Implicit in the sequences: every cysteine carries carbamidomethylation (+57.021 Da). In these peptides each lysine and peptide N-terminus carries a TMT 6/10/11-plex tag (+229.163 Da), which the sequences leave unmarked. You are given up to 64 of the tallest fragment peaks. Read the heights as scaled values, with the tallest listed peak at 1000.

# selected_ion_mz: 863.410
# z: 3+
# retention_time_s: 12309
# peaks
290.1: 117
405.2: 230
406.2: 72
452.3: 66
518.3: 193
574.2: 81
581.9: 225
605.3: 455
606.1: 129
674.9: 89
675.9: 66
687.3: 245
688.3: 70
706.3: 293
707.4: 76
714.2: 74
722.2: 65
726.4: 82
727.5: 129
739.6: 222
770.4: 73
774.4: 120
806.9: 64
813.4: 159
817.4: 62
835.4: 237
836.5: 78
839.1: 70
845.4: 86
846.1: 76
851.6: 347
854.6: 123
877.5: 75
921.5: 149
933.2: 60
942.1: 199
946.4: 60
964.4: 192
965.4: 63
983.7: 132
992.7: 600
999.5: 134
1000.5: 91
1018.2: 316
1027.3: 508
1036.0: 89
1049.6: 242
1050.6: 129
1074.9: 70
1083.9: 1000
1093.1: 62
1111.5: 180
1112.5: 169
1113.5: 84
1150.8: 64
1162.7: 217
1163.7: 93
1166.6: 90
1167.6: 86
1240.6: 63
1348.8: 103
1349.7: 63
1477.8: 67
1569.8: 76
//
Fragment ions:
290.1 y2 +DR
405.2 y3 +D
518.3 y4 +I
605.3 y5 +S
706.3 y6 +T
835.4 y7 +E
964.4 y8 +E
1111.5 y9 +F
1240.6 y10 +E
770.4 y13++ +LGE
574.2 b3 +NTE
687.3 b4 +I
774.4 b5 +S
921.5 b6 +F
1049.6 b7 +Q
1162.7 b8 +L
581.9 b8++
1348.8 b10 +GE
674.9 b10++
1477.8 b11 +E
739.6 b11++
877.5 b13++ +FE
942.1 b14++ +E
992.7 b15++ +T
1036.0 b16++ +S
817.4 y7-H2O
946.4 y8-H2O
933.2 b14-H2O++
983.7 b15-H2O++
1027.3 b16-H2O++
1083.9 b17-H2O++
406.2 y3 isotope
606.1 y5 isotope
707.4 y6 isotope
836.5 y7 isotope
965.4 y8 isotope
1050.6 b7 isotope
1163.7 b8 isotope
1349.7 b10 isotope
Ranked matches:
* NTEISFQLGEEFEETSIDDR [0.99]
Formula: C108[13C]4H171N26[15N]O43
Monoisotopic mass: 2587.2129 Da
Share of listed intensity explained: 73%
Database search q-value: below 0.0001
Protein match: Fatty acid-binding protein, brain (Fabp7, P55051)
Residues whose order the peaks leave open: N1-E3, G9-E10, D19-R20

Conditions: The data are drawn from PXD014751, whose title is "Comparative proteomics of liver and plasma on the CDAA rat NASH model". Origin (species): Rattus norvegicus. The sample: strain: Han Wistar (RjHan:WI); time: 12 weeks on diet; diet: CDAA and CSAA animals mixed in one TMT plex. Proteolysis: trypsin. Instrument: Orbitrap Fusion Lumos (fragmentation by CID). Low-resolution MS/MS; allow 0.5 m/z on fragment masses.